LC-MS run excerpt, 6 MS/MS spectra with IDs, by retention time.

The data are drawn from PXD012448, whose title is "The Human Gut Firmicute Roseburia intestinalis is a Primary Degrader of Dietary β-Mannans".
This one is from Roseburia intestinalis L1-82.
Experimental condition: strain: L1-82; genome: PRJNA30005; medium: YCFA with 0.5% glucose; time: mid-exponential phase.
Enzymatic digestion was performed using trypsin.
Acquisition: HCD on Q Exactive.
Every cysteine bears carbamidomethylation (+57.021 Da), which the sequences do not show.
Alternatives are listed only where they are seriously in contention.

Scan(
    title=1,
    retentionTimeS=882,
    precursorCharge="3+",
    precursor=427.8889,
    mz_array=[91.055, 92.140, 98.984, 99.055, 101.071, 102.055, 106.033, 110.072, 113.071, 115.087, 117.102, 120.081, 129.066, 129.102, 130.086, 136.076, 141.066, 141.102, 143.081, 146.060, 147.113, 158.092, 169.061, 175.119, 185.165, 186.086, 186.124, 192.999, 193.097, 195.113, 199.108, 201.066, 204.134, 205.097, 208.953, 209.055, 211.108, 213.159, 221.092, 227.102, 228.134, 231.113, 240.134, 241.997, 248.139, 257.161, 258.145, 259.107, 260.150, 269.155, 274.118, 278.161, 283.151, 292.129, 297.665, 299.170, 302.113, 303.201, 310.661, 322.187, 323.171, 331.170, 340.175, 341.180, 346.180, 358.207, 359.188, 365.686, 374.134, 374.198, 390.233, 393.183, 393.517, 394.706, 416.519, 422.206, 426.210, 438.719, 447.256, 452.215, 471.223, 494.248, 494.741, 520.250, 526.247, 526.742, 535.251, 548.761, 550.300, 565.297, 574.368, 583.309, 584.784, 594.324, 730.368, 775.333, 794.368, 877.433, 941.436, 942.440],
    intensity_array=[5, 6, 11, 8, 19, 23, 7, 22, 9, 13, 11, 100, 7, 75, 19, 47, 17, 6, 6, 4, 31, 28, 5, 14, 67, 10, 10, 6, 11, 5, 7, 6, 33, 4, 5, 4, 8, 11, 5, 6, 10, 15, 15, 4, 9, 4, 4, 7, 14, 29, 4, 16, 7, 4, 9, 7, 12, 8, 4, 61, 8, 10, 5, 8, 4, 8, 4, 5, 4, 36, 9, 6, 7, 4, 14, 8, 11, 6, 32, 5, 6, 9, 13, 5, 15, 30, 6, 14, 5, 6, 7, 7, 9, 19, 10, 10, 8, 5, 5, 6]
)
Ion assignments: 147.113 [y(1)]; 422.206 [y(3)]; 550.300 [y(4)]; 340.175 [y(5)^2]; 794.368 [y(6)]; 941.436 [y(7)]; 471.223 [y(7)^2]; 535.251 [y(8)^2]; 584.784 [y(9)^2]; 213.159 [b(2)]; 129.102 [y(1)-H2O]; 130.086 [y(1)-NH3]; 257.161 [y(2)-H2O]; 258.145 [y(2)-NH3]; 358.207 [y(3)-CH4SO]; 331.170 [y(5)-H2O^2]; 730.368 [y(6)-CH4SO]; 877.433 [y(7)-CH4SO]; 526.247 [y(8)-H2O^2]; 526.742 [y(8)-NH3^2]; 185.165 [a(2)]; 101.071 [imm(Q)]; 102.055 [imm(E)]; 120.081 [imm(F)]
Sequence: LVQFDEKM[Oxidation]QK [0.99]
Precursor error: +1.1 ppm
Bonds covered: 8 of 9
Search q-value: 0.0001
Stretches of unproven order: M8-Q9

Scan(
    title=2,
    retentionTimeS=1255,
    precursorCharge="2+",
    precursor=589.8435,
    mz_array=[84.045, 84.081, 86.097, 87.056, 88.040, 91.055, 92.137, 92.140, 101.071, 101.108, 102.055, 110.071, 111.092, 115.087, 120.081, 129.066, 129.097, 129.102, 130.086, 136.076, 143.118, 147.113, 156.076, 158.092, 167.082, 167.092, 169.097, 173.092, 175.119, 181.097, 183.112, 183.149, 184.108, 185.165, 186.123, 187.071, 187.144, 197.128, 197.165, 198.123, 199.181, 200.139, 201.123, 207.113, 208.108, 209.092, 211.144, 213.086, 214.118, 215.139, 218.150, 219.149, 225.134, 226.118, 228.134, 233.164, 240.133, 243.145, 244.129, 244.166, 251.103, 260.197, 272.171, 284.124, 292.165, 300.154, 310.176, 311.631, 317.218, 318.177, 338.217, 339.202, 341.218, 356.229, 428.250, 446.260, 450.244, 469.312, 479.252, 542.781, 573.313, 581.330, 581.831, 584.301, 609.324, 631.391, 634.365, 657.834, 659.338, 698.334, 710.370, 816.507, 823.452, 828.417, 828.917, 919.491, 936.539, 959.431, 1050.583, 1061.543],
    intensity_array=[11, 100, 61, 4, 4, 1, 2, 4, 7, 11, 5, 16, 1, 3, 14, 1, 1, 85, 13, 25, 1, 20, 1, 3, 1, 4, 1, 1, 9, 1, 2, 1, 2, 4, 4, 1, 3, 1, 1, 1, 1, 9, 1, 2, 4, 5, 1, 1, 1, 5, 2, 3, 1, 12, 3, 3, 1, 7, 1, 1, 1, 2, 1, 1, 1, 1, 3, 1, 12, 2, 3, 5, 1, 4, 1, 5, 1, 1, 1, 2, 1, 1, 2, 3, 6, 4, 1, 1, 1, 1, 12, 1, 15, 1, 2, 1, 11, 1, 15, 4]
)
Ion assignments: 147.113 [y(1)]; 260.197 [y(2)]; 317.218 [y(3)]; 446.260 [y(4)]; 609.324 [y(5)]; 710.370 [y(6)]; 823.452 [y(7)]; 936.539 [y(8)]; 1050.583 [y(9)]; 243.145 [b(2)]; 356.229 [b(3)]; 469.312 [b(4)]; 919.491 [b(8)]; 129.102 [y(1)-H2O]; 130.086 [y(1)-NH3]; 428.250 [y(4)-H2O]; 225.134 [b(2)-H2O]; 226.118 [b(2)-NH3]; 338.217 [b(3)-H2O]; 339.202 [b(3)-NH3]; 101.108 [a(1)]; 581.330 [p-NH3^2]; 300.154 [internal EGL]; 341.218 [internal NIL]; 84.045 [imm(E-H2O)]; 84.081 [imm(K-NH3)]; 86.097 [imm(L/I)]; 87.056 [imm(N)]; 102.055 [imm(E)]; 136.076 [imm(Y)]; 581.831 [p-NH3^2 M+1]
Sequence: KNILTYEGLK [0.99]
Precursor error: +1.5 ppm
Bonds covered: 9 of 9
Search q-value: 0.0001
Stretches of unproven order: none

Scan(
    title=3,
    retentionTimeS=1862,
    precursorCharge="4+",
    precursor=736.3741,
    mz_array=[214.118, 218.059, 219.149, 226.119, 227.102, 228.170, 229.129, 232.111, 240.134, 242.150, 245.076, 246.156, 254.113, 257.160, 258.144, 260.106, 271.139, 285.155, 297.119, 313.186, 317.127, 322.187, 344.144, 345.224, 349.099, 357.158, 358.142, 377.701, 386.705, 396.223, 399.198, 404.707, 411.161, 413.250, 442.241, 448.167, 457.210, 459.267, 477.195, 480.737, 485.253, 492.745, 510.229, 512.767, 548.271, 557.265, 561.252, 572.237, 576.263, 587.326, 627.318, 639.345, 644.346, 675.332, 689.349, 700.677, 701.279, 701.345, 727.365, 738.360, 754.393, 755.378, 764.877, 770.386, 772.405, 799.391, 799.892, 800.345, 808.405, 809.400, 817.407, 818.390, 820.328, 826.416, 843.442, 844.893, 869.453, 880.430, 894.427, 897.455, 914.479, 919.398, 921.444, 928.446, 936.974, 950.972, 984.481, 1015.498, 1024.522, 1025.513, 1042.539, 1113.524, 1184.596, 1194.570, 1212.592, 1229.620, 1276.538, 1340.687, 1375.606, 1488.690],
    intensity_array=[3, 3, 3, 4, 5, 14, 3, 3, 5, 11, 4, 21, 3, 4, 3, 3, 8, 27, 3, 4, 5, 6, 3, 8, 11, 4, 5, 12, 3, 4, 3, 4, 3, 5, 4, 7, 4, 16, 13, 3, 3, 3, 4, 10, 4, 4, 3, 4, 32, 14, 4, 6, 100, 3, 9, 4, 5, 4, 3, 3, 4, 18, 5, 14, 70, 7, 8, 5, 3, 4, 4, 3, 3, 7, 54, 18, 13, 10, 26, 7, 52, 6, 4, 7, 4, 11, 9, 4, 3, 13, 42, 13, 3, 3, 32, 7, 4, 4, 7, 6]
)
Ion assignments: 246.156 [y(2)]; 345.224 [y(3)]; 459.267 [y(4)]; 587.326 [y(5)]; 644.346 [y(6)]; 772.405 [y(7)]; 386.705 [y(7)^2]; 843.442 [y(8)]; 914.479 [y(9)]; 1042.539 [y(10)]; 285.155 [b(3)]; 413.250 [b(4)]; 639.345 [b(6)]; 770.386 [b(7)]; 869.453 [b(8)]; 984.481 [b(9)]; 492.745 [b(9)^2]; 1113.524 [b(10)]; 557.265 [b(10)^2]; 1212.592 [b(11)]; 1340.687 [b(12)]; 764.877 [b(14)^2]; 844.893 [b(15)^2]; 894.427 [b(16)^2]; 950.972 [b(17)^2]; 700.677 [b(19)^3]; 229.129 [y(2)-NH3]; 442.241 [y(4)-NH3]; 627.318 [y(6)-NH3]; 755.378 [y(7)-NH3]; 826.416 [y(8)-NH3]; 897.455 [y(9)-NH3]; 1025.513 [y(10)-NH3]; 396.223 [b(4)-NH3]; 1194.570 [b(11)-H2O]; 727.365 [b(13)-H2O^2]; 257.160 [a(3)]; 1184.596 [a(11)]; 214.118 [internal NV]; 218.059 [internal GC]; 227.102 [internal PE]; 228.170 [internal VK]; 232.111 [internal CV-CO]; 242.150 [internal IQ]; 245.076 [internal DE]; 260.106 [internal CV]; 271.139 [internal QAA]; 313.186 [internal IQA]; 317.127 [internal GCV]; 344.144 [internal VDE]; 349.099 [internal MGC]; 358.142 [internal PEM]; 399.198 [internal QAAQ]; 448.167 [internal MGCV]; 457.210 [internal PEMV]; 477.195 [internal KMGC]; 572.237 [internal PEMVD]; 701.279 [internal PEMVDE]
Sequence: ANVKPEMVDEVKMGCVIQAAQGQNVAR [0.99]
Precursor error: +3.4 ppm
Bonds covered: 21 of 26
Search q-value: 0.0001
Stretches of unproven order: A1-V3, P5-E6, M13-G14, A26-R27

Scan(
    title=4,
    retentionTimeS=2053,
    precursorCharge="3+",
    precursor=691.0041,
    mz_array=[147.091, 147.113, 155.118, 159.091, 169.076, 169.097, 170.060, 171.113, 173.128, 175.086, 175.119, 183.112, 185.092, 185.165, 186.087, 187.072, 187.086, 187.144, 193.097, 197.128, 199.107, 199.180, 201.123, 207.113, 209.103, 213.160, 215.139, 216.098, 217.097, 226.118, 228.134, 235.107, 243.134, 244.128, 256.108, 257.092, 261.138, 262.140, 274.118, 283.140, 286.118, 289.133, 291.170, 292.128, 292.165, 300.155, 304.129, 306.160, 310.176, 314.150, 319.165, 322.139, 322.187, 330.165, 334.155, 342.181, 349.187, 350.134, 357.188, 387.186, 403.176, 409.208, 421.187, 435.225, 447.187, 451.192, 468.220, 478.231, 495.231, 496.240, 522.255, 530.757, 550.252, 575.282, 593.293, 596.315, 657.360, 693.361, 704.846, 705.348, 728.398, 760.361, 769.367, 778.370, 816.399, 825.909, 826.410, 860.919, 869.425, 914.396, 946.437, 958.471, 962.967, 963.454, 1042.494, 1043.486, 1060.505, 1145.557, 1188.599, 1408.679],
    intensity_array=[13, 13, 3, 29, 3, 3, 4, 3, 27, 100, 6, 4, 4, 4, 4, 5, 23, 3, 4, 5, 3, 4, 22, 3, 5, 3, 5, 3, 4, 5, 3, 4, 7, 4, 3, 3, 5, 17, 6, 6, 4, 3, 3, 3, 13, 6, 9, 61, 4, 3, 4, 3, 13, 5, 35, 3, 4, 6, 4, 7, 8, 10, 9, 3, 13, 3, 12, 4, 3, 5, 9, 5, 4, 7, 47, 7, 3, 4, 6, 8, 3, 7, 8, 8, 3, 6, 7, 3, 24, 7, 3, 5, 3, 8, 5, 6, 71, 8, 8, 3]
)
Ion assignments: 147.113 [y(1)]; 262.140 [y(2)]; 409.208 [y(3)]; 496.240 [y(4)]; 593.293 [y(5)]; 778.370 [y(7)]; 963.454 [y(9)]; 1060.505 [y(10)]; 530.757 [y(10)^2]; 1188.599 [y(11)]; 1408.679 [y(13)]; 704.846 [y(13)^2]; 769.367 [y(14)^2]; 825.909 [y(15)^2]; 869.425 [y(16)^2]; 334.155 [b(2)]; 421.187 [b(3)]; 244.128 [y(2)-H2O]; 478.231 [y(4)-H2O]; 575.282 [y(5)-H2O]; 760.361 [y(7)-H2O]; 1042.494 [y(10)-H2O]; 1043.486 [y(10)-NH3]; 860.919 [y(16)-NH3^2]; 403.176 [b(3)-H2O]; 306.160 [a(2)]; 173.128 [internal SL-CO]; 183.112 [internal SL-H2O]; 185.092 [internal PS]; 186.087 [internal GQ]; 187.072 [internal EG]; 201.123 [internal SL]; 207.113 [internal SF-CO]; 215.139 [internal LE-CO]; 217.097 [internal SF-H2O]; 226.118 [internal QP]; 235.107 [internal SF]; 243.134 [internal LE]; 256.108 [internal WS-H2O]; 274.118 [internal WS]; 283.140 [internal PGQ]; 292.165 [internal YK]; 300.155 [internal LEG]; 330.165 [internal SLE]; 349.187 [internal GYK]; 350.134 [internal EGY]; 387.186 [internal SLEG]; 447.187 [internal PSFD]; 468.220 [internal PGQGQ]; 159.091 [imm(W)]; 705.348 [y(13)^2 M+1]; 826.410 [y(15)^2 M+1]
Sequence: FWSLEGYKPGQGQPSFDK [0.98]
Precursor error: +2.8 ppm
Bonds covered: 13 of 17
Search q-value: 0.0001
Stretches of unproven order: F1-W2, G6-Y7, G10-Q11, G12-Q13

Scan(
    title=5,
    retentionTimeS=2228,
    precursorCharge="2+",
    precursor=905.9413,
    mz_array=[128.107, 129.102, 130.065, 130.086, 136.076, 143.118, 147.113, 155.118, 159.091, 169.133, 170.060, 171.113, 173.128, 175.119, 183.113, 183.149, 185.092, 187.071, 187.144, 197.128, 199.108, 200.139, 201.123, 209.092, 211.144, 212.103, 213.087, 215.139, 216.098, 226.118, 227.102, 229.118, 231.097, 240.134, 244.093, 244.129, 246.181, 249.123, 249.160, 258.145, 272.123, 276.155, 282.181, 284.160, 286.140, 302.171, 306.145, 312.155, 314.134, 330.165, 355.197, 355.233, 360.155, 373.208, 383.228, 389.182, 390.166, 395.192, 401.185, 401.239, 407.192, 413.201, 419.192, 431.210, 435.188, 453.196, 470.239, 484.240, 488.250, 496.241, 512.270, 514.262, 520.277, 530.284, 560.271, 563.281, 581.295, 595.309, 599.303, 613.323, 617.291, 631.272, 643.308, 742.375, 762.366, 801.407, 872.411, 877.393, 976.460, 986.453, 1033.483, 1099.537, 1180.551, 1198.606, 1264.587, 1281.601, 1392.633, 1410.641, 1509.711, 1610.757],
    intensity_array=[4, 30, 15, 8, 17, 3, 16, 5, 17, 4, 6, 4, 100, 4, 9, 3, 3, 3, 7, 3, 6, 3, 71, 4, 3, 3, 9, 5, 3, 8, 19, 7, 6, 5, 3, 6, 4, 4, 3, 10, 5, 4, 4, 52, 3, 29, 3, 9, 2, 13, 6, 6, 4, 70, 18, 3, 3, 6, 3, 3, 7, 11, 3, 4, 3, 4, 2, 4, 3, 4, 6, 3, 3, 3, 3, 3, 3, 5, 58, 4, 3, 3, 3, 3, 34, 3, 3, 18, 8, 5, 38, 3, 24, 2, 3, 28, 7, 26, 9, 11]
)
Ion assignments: 147.113 [y(1)]; 276.155 [y(2)]; 373.208 [y(3)]; 599.303 [y(5)]; 762.366 [y(6)]; 877.393 [y(7)]; 976.460 [y(8)]; 1033.483 [y(9)]; 1180.551 [y(10)]; 1281.601 [y(11)]; 1410.641 [y(12)]; 1509.711 [y(13)]; 1610.757 [y(14)]; 201.123 [b(2)]; 302.171 [b(3)]; 401.239 [b(4)]; 530.284 [b(5)]; 129.102 [y(1)-H2O]; 130.086 [y(1)-NH3]; 258.145 [y(2)-H2O]; 355.197 [y(3)-H2O]; 484.240 [y(4)-H2O]; 581.295 [y(5)-H2O]; 1392.633 [y(12)-H2O]; 183.113 [b(2)-H2O]; 284.160 [b(3)-H2O]; 383.228 [b(4)-H2O]; 512.270 [b(5)-H2O]; 613.323 [b(6)-H2O]; 173.128 [a(2)]; 199.108 [internal PE-CO]; 209.092 [internal PE-H2O]; 213.087 [internal ET-H2O]; 227.102 [internal PE]; 229.118 [internal VE]; 231.097 [internal ET]; 249.123 [internal TF]; 272.123 [internal GVD]; 306.145 [internal TFG]; 312.155 [internal TVE-H2O]; 330.165 [internal TVE]; 390.166 [internal YPE]; 419.192 [internal FGVD]; 431.210 [internal TVET]; 435.188 [internal ETFG]; 453.196 [internal PEPE]; 136.076 [imm(Y)]
Sequence: TVTVETFGVDYPEPEK [0.99]
Precursor error: +0.4 ppm
Bonds covered: 13 of 15
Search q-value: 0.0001
Stretches of unproven order: T1-V2, P12-E13

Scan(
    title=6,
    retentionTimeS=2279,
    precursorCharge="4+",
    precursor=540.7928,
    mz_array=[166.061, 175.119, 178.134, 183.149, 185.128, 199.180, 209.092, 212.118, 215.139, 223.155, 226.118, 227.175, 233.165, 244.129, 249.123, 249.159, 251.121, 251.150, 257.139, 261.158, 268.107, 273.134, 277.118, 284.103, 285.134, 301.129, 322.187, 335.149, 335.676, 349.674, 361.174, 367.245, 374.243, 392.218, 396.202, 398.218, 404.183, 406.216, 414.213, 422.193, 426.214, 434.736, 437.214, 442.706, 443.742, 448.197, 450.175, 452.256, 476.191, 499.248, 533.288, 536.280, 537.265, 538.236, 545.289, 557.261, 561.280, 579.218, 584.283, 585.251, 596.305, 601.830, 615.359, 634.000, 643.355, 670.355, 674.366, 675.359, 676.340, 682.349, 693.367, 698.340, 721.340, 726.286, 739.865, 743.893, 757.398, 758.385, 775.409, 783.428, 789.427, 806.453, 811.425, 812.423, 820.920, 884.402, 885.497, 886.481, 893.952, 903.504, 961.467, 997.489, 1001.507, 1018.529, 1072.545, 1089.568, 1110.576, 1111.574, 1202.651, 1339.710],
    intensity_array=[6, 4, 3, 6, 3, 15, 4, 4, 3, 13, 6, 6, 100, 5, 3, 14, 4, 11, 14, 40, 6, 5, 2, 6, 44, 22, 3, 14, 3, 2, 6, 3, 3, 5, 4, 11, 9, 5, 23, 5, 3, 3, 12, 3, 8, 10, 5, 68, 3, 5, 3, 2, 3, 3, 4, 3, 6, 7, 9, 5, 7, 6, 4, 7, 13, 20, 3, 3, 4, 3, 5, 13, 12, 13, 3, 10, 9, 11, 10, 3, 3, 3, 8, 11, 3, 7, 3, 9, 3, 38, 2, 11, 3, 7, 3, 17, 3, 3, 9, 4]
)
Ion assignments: 537.265 [y(4)]; 693.367 [y(5)]; 806.453 [y(6)]; 903.504 [y(7)]; 452.256 [y(7)^2]; 1018.529 [y(8)]; 1089.568 [y(9)]; 545.289 [y(9)^2]; 1202.651 [y(10)]; 601.830 [y(10)^2]; 1339.710 [y(11)]; 670.355 [y(11)^2]; 743.893 [y(12)^2]; 812.423 [y(13)^2]; 893.952 [y(14)^2]; 596.305 [y(14)^3]; 261.158 [b(2)]; 374.243 [b(3)]; 674.366 [b(5)]; 634.000 [b(15)^3]; 244.129 [y(2)-NH3]; 675.359 [y(5)-H2O]; 676.340 [y(5)-NH3]; 789.427 [y(6)-NH3]; 885.497 [y(7)-H2O]; 886.481 [y(7)-NH3]; 443.742 [y(7)-NH3^2]; 1001.507 [y(8)-NH3]; 1072.545 [y(9)-NH3]; 233.165 [a(2)]; 185.128 [internal IA]; 199.180 [internal LL-CO]; 223.155 [internal HI-CO]; 227.175 [internal LL]; 249.123 [internal FE-CO]; 251.150 [internal HI]; 257.139 [internal HF-CO]; 273.134 [internal YH-CO]; 277.118 [internal FE]; 285.134 [internal HF]; 301.129 [internal YH]; 322.187 [internal HIA]; 367.245 [internal PIR]; 398.218 [internal FHI]; 414.213 [internal LYH]; 422.193 [internal HFH]; 437.214 [internal HIAD]; 448.197 [internal YHF]; 561.280 [internal LYHF]; 643.355 [internal PIRFE]; 757.398 [internal PIRFEN]
Sequence: FLLYHFHIADPIRFENK [0.99]
Precursor error: +4.8 ppm
Bonds covered: 13 of 16
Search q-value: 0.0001
Stretches of unproven order: F1-L2, F14-E15, N16-K17